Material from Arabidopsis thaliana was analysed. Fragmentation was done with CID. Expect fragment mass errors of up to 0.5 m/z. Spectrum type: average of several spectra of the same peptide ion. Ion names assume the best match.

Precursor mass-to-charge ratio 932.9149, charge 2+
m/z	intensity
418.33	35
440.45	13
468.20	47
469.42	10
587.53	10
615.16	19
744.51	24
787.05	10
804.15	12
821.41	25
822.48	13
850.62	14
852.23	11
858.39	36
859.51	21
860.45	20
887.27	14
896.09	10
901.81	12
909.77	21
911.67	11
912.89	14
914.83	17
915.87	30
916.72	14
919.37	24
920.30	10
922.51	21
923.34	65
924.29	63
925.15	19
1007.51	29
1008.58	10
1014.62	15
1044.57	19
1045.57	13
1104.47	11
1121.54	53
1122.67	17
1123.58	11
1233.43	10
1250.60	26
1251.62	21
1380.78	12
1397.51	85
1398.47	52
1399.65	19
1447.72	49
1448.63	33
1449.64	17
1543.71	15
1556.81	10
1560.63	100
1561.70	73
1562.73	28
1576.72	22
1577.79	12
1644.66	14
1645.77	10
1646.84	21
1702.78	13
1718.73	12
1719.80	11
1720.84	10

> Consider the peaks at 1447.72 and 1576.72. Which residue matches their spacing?
Gap 129.00: glutamate (E), residue mass 129.04.

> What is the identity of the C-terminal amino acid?
Arginine, i.e. R.

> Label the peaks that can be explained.
y3 (418.33) | y6 (821.41) | y7 (1007.51) | y8 (1121.54) | y9 (1250.60) | y10 (1397.51) | b1 (468.20) | b3 (744.51) | b4 (858.39) | b5 (1044.57) | b8 (1447.72) | b9 (1576.72) | y8-NH3 (1104.47) | a1 (440.45) | a2 (587.53) | y6 iso1 (822.48) | b4 iso1 (859.51) | y7 iso1 (1008.58) | b5 iso1 (1045.57) | y8 iso1 (1122.67) | y9 iso1 (1251.62) | y10 iso1 (1398.47) | b8 iso1 (1448.63) | b9 iso1 (1577.79)

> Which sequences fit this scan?
1. [+304.2054]-YFENWC[+57.0215]QDENR (near certain)

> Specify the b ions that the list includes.
b1, b3, b4, b5, b8 and b9.

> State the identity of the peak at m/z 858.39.
For m/z 858.39, the assignment is b4: the first 4 residues (YFEN), charge 1+.

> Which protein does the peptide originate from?
Magnesium-protoporphyrin IX monomethyl ester [oxidative] cyclase, chloroplastic (CRD1, Q9M591), residues 248 to 258.

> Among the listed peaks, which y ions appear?
y3, y6, y7, y8, y9 and y10.